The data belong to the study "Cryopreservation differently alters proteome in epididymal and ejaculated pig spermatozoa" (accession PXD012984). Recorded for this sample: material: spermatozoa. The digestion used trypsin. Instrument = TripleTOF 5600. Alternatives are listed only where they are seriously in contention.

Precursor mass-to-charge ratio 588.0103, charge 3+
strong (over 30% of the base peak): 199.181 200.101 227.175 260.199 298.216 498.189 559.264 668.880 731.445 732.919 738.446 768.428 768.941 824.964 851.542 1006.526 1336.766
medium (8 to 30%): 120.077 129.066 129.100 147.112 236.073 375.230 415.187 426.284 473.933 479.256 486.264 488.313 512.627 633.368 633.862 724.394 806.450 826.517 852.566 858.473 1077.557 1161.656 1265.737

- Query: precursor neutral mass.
  It comes to 1761.009 Da, via (m/z − 1.00728) × 3.

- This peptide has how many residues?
  Residues: 17.

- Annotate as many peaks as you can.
  147.112,y1 +K
260.199,y2 +L
375.230,y3 +D
488.313,y4 +L
738.446,y6 +HL
851.542,y7 +I
1265.737,y12
633.368,y12++
1336.766,y13 +A
668.880,y13++
732.919,y14++ +Q
768.428,y15++ +A
512.627,y15+++
824.964,y16++ +L
227.175,b2 +IL
298.216,b3 +A
1161.656,b12
724.394,y14-NH3++
199.181,a2

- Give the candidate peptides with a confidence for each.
  ILAQASGNGVIHLLDLK, 99%